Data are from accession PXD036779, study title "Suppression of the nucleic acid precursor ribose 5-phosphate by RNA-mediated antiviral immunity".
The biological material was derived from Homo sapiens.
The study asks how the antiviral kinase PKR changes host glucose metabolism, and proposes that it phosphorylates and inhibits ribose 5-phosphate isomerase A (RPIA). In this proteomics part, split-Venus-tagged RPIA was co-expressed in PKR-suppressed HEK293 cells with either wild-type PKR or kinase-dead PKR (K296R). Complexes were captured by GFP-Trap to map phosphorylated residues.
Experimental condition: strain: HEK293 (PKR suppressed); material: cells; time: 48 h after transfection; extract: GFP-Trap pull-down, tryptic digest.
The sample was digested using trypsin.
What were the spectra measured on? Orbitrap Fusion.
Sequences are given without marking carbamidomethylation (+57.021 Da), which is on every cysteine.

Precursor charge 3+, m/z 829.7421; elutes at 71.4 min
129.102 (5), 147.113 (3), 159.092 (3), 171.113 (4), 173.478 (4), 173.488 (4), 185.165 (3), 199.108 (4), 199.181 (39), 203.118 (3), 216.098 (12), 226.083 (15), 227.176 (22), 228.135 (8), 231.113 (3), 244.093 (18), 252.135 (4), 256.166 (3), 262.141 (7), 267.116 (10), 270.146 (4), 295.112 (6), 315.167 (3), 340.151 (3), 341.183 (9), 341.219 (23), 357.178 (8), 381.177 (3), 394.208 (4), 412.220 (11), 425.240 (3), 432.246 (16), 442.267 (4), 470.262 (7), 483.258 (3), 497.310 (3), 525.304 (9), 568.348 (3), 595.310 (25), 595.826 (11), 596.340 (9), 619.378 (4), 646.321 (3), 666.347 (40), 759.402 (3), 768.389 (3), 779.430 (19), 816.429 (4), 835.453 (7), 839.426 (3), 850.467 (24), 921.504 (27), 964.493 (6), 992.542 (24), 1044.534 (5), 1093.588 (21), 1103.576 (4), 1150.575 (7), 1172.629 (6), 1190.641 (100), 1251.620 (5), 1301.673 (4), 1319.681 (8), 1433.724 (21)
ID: M(ox)FSVQLSLGEQTWESEGSSIKK, 90%
Modifications: oxidation on M1
Chemical formula: C108H171N27O38S
Theoretical neutral mass: 2486.1999 Da
Cleavages seen: 7 of 21
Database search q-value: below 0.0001
Protein's organism: Homo sapiens
Neutral mass: 2486.204 Da
Residues the ladder does not order: M1-F2, S3-Q11, S15-E16, G17-K21
Fragment assignments: a2 at 267.116; y8 at 835.453; y10 at 1150.575; y9 at 964.493; b2 at 295.112; y1-H2O at 129.102; y19-H2O^2 at 1044.534; y11 at 1251.620; y6 at 619.378; W immonium at 159.092; b2-CH4SO at 231.113; y1 at 147.113